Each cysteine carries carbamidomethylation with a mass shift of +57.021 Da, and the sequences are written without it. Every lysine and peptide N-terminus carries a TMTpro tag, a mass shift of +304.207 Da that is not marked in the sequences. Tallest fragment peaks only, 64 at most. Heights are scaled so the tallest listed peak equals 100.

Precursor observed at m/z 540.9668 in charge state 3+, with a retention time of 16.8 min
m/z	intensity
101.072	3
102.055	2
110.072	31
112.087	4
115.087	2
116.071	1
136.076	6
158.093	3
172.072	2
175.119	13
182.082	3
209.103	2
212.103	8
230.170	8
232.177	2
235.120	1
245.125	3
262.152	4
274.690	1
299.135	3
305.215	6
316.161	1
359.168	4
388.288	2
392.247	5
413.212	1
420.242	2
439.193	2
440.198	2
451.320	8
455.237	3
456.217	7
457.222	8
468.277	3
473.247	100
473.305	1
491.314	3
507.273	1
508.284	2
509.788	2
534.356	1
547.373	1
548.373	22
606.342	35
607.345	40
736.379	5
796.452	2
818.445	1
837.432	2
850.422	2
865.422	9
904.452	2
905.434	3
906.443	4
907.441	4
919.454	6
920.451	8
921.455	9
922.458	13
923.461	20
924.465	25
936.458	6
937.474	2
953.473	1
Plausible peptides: {"DSTQEAHPK": "99%"}
Mods: only the fixed ones
Calculated mass: 1619.8764 Da
Mass error: +1.3 ppm
Explained intensity: 21%
Cleavages seen: 7 of 8
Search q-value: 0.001
Precursor neutral mass: 1619.879 Da
Stretches of unproven order: T3-Q4
Matched peaks: 101.07: imm Q; 102.06: imm E; 110.07: imm H; 274.69: y2++; 305.22: tag ion; 392.25: a1; 420.24: b1; 451.32: y1; 507.27: b2; 548.37: y2; 736.38: b4; 837.43: a5; 865.42: b5; 936.46: b6

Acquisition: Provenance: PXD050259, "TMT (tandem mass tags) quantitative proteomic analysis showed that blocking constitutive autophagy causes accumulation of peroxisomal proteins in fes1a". Species: Arabidopsis thaliana. The sample: material: seedlings; medium: MS solid medium. The enzyme used for digestion was trypsin. The fragmentation method was HCD, and the measurements were made on Q Exactive HF.